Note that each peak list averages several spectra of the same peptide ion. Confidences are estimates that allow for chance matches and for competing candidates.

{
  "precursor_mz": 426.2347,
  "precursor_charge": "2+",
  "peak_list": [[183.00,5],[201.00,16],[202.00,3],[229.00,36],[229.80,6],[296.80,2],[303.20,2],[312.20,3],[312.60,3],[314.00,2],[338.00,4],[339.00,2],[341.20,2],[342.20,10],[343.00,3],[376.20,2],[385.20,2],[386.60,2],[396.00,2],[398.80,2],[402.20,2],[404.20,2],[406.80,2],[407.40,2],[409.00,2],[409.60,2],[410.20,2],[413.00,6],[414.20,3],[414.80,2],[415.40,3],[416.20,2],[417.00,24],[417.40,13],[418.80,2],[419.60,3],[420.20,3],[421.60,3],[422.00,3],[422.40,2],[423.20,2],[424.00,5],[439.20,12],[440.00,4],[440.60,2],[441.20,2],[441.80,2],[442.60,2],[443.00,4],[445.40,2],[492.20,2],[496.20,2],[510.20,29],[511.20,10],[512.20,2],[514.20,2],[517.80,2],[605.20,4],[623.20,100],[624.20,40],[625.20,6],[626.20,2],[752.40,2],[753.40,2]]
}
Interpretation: VELATYR
Assignment confidence: almost certain, 98%
Modifications: none
Formula: C38H62N10O12
Matched intensity: 70%
Bonds covered: 5 of 6
What each peak is:
mz,ion
201.00,a2
229.00,b2
314.00,a3
338.00,y2
342.20,b3
413.00,b4
417.00,parent-18^2
422.00,y3-17
439.20,y3
496.20,b5-18
510.20,y4
511.20,y4 isotope
605.20,y5-18
623.20,y5
624.20,y5 isotope
752.40,y6

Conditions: Source organism: Danio rerio. Fragmented using CID. Fragment m/z values are accurate only to about 0.5.